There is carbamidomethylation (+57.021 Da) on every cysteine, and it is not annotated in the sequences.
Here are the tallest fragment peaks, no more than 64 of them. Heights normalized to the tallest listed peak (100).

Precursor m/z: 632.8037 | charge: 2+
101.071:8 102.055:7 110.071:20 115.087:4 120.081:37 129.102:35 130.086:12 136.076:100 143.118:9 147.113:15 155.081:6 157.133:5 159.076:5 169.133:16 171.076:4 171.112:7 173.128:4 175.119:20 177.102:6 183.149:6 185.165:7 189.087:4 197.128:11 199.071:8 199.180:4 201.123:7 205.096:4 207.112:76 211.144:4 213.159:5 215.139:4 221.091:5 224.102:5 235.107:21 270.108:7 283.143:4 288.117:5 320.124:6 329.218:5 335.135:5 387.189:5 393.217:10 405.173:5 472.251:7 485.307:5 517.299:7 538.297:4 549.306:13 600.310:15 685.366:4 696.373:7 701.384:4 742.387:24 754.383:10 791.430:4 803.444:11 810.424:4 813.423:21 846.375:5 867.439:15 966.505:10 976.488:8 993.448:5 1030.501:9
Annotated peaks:
120.081 imm F
129.102 y1-H2O
130.086 y1-NH3
136.076 imm Y
147.113 y1
177.102 internal FG-CO
205.096 internal FG
207.112 a2
221.091 internal YG
235.107 b2
329.218 y3-CH4SO
335.135 internal YGN
393.217 y3
485.307 y5-CH4SO
549.306 y5
696.373 y6
803.444 y8-CH4SO
810.424 y7
867.439 y8
966.505 y9-CH4SO
1030.501 y9
Proposed sequence: SFYGNFGVM[+15.9949]VK 99%
Molecular formula: C59H85N13O16S; Theoretical neutral mass: 1263.5958 Da; Bonds covered: 7 of 10; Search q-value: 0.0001; Protein match: Probable glycine dehydrogenase (decarboxylating) subunit 2 (gcvPB, Q2RH49); Protein positions: 324-334

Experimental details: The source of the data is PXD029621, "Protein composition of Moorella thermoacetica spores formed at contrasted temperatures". Species: Moorella thermoacetica ATCC 39073. Recorded for this sample: strain: ATCC 39073; material: spores; treatment: sporulation at 55 °C; medium: meat liver agar; extract: total spore protein extract. The peptides come from proteins digested with trypsin. Spectra were acquired by HCD fragmentation; the instrument was Exactive Plus.